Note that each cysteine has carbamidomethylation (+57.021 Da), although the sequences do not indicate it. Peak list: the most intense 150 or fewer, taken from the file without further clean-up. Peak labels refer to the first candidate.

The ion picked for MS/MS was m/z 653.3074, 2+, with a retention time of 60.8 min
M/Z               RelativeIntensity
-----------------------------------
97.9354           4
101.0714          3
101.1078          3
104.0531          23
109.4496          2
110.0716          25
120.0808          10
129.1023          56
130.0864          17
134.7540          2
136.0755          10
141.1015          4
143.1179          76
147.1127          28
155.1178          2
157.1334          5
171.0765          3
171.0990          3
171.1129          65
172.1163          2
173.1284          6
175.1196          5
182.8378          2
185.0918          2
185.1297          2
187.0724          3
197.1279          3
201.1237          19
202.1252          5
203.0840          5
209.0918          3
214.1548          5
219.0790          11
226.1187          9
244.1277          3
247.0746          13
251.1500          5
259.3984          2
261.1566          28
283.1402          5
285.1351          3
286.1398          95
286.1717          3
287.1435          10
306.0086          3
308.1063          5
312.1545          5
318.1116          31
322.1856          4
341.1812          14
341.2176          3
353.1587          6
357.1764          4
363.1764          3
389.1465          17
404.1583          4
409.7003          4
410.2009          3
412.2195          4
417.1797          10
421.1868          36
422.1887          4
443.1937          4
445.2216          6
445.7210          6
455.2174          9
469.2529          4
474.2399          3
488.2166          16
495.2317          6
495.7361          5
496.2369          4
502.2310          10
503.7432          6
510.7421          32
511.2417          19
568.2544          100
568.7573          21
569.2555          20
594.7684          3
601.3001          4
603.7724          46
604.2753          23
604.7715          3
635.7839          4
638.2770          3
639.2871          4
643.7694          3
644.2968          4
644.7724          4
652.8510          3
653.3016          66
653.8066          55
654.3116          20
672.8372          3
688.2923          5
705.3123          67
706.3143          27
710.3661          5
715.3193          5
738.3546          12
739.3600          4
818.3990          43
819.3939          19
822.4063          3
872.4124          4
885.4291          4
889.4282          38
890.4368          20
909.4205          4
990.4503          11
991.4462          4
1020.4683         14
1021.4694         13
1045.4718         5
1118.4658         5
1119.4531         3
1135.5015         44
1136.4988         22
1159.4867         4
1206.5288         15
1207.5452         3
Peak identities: 147.11 is y1, 261.16 is y2, 421.19 is y3, 568.25 is y4, 705.31 is y5, 353.16 is y5++, 818.40 is y6, 409.70 is y6++, 889.43 is y7, 445.22 is y7++, 1020.47 is y8, 510.74 is y8++, 1135.50 is y9, 1206.53 is y10, 603.77 is y10++, 171.11 is b2, 286.14 is b3, 417.18 is b4, 488.22 is b5, 601.30 is b6, 738.35 is b7, 885.43 is b8, 1045.47 is b9, 1159.49 is b10, 129.10 is y1-H2O, 130.09 is y1-NH3, 244.13 is y2-NH3, 404.16 is y3-NH3, 688.29 is y5-NH3, 872.41 is y7-NH3, 502.23 is y8-NH3++, 1118.47 is y9-NH3, 594.77 is y10-H2O++, 143.12 is a2, 710.37 is a7, 644.30 is precursor-H2O++, 157.13 is AL-CO internal, 185.13 is AL internal, 187.07 is AD internal, 203.08 is MA internal, 219.08 is DM-CO internal, 247.07 is DM internal, 251.15 is LH internal, 285.14 is HF internal, 308.11 is FC internal, 318.11 is ADM internal, 322.19 is ALH internal, 389.15 is ADMA internal, 469.25 is ALHF internal, 101.11 is K immonium, 104.05 is M immonium, 110.07 is H immonium, 120.08 is F immonium, 172.12 is b2 13C, 287.14 is b3 13C, 410.20 is y6++ 13C, 422.19 is y3 13C, 445.72 is y7++ 13C, 511.24 is y8++ 13C, 569.26 is y4 13C, 604.28 is y10++ 13C, 604.77 is y10++ 13C2, 706.31 is y5 13C, 739.36 is b7 13C, 890.44 is y7 13C, 1021.47 is y8 13C, 1136.50 is y9 13C
Candidate sequences:
1. VADMALHFCNK (near certain, 99%)
Formula: C56H88N16O16S2; Matched intensity: 75%; Bond coverage: 10 of 10; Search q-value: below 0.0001; Taxon: Nematostella vectensis; Observed mass: 1304.600 Da; Stretches of unproven order: none

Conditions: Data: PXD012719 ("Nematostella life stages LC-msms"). Source organism: Nematostella vectensis. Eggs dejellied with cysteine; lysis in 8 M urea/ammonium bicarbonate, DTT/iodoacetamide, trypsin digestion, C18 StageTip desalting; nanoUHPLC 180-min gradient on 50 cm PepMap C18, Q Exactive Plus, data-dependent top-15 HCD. Digestion protease: trypsin. MS/MS fragmentation: HCD.